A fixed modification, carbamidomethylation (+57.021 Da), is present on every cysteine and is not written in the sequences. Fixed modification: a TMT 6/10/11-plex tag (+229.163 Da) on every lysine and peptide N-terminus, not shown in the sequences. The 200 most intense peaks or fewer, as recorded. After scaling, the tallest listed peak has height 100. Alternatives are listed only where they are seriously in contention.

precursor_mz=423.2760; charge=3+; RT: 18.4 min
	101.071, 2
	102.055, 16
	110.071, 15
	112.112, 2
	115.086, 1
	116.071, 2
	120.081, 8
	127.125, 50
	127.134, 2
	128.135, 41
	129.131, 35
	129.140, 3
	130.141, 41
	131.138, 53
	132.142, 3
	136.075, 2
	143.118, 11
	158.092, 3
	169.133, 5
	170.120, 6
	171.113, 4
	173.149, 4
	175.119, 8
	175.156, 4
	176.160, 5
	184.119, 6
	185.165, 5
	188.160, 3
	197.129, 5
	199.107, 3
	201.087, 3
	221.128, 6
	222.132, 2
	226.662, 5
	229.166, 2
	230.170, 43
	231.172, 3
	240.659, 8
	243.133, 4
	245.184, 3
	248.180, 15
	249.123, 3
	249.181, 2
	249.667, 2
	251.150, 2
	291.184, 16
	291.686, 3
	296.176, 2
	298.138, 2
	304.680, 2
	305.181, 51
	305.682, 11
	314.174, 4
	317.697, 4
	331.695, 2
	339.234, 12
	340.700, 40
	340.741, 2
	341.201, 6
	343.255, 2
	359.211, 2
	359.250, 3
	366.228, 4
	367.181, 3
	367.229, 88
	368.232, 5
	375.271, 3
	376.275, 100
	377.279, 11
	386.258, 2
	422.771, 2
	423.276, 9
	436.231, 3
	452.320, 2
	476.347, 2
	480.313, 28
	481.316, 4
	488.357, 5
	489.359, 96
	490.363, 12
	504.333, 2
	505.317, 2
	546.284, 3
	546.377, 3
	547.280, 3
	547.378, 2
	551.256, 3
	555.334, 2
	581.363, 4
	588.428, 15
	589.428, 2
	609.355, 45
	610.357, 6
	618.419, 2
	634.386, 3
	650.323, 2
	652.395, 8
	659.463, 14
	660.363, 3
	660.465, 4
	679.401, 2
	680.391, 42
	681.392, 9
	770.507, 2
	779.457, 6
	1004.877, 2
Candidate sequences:
1) HLEAVLK, almost certain, 99%
Mods: only the fixed ones; Molecular formula: C53[13C]8H104N12[15N]2O14; Precursor error: -0.3 ppm; Share of listed intensity explained: 83%; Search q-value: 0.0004; Order not shown by the fragments: none
Peak identities: 376.275 y1 | 489.359 y2 | 245.184 y2(2+) | 588.428 y3 | 659.463 y4 | 367.229 b1 | 184.119 b1(2+) | 480.313 b2 | 240.659 b2(2+) | 609.355 b3 | 305.181 b3(2+) | 680.391 b4 | 340.700 b4(2+) | 779.457 b5 | 359.250 y1-17 | 296.176 b3-18(2+) | 331.695 b4-18(2+) | 339.234 a1 | 452.320 a2 | 581.363 a3 | 652.395 a4 | 423.276 precursor(3+) | 143.118 int AV-28 | 171.113 int AV | 201.087 int EA | 243.133 int LE | 102.055 immonium E | 110.071 immonium H | 230.170 intact tag | 127.125 tag reporter | 127.134 tag reporter | 128.135 tag reporter | 129.131 tag reporter | 129.140 tag reporter | 130.141 tag reporter | 131.138 tag reporter | 132.142 tag reporter isotope | 231.172 intact tag isotope | 305.682 b3(2+) isotope | 341.201 b4(2+) isotope | 368.232 b1 isotope | 377.279 y1 isotope | 481.316 b2 isotope | 490.363 y2 isotope | 589.428 y3 isotope | 610.357 b3 isotope | 660.465 y4 isotope | 681.392 b4 isotope

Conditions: The sample comes from Gallus gallus. The sample: strain: specific-pathogen-free chicken; material: bursa of Fabricius; fraction: 5. Proteolysis was carried out with trypsin. Instrument and fragmentation method: Q Exactive Plus, HCD.